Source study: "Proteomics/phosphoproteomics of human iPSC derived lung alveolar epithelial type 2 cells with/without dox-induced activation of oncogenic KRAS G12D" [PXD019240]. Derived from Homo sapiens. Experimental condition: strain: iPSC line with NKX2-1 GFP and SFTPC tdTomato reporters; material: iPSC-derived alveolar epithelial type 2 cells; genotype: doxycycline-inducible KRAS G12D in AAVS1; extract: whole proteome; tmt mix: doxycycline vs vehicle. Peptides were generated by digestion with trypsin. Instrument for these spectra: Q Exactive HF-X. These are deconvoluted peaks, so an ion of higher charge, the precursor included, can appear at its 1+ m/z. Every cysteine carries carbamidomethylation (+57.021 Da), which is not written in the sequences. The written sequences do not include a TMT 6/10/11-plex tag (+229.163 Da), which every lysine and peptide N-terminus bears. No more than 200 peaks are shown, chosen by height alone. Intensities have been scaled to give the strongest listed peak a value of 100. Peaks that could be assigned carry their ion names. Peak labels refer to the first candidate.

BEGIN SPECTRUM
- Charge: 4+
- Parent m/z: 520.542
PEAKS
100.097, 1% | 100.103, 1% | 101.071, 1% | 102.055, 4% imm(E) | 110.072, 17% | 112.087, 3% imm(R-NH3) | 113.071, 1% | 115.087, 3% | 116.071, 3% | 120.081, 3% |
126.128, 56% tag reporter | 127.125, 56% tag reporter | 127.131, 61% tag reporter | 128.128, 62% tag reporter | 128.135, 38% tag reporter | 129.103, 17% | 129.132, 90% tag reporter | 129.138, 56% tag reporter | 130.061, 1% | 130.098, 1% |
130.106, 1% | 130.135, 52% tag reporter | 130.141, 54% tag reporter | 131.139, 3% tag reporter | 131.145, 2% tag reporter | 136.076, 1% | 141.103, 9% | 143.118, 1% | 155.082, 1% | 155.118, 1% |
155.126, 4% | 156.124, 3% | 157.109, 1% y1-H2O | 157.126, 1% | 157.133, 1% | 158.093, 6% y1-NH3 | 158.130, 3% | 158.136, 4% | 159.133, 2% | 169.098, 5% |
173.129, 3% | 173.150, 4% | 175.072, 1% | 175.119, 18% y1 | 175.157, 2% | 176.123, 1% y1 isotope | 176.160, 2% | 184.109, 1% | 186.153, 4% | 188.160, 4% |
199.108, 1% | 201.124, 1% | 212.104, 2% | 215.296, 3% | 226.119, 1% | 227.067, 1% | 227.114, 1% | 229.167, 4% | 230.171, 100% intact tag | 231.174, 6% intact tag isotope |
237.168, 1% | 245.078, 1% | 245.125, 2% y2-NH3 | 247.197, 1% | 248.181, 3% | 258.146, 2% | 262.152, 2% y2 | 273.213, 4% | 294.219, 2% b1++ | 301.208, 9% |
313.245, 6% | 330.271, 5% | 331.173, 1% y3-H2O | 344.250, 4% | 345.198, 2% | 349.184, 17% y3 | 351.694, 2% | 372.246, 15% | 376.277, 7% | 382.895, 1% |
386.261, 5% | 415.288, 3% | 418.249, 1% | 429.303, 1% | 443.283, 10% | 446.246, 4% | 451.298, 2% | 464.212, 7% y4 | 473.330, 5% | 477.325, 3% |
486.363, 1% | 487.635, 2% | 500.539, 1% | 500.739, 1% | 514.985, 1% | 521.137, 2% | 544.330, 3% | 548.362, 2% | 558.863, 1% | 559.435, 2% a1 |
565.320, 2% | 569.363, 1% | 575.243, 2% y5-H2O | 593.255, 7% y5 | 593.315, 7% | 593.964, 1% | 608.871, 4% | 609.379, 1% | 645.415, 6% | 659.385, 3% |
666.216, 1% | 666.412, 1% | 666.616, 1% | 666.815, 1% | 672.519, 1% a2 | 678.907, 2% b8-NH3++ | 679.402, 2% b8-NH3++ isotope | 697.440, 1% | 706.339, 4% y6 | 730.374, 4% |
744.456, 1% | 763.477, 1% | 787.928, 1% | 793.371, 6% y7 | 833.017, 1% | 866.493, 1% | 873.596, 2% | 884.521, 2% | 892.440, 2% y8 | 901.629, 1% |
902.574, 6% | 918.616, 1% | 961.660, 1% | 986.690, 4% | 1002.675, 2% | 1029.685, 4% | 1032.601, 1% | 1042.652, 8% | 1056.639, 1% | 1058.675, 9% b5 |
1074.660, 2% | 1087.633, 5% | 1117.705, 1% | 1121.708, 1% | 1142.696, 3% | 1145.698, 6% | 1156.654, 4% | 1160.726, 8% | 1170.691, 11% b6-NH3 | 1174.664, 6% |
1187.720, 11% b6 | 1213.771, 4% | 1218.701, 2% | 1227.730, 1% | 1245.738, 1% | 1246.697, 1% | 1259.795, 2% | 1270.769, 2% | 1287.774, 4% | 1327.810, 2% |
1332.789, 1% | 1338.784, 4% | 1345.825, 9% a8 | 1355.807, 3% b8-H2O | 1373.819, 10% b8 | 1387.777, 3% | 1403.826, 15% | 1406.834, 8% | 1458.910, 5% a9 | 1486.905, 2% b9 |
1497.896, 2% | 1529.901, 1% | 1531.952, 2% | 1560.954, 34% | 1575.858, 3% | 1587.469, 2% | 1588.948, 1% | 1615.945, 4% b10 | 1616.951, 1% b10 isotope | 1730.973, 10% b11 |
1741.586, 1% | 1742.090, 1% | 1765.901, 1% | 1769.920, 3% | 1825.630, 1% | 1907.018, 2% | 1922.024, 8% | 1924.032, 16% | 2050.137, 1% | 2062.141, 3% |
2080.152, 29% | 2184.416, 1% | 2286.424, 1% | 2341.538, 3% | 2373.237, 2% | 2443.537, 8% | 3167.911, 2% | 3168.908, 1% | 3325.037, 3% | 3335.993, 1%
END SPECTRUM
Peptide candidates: {"KISRDEVSLEDSSR": 0.99}
PTMs: only the fixed ones; Molecular formula: C81[13C]8H153N23[15N]2O31; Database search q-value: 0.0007; Protein match: Stromal interaction molecule 2 (STIM2, Q9P246); Protein positions: 624-637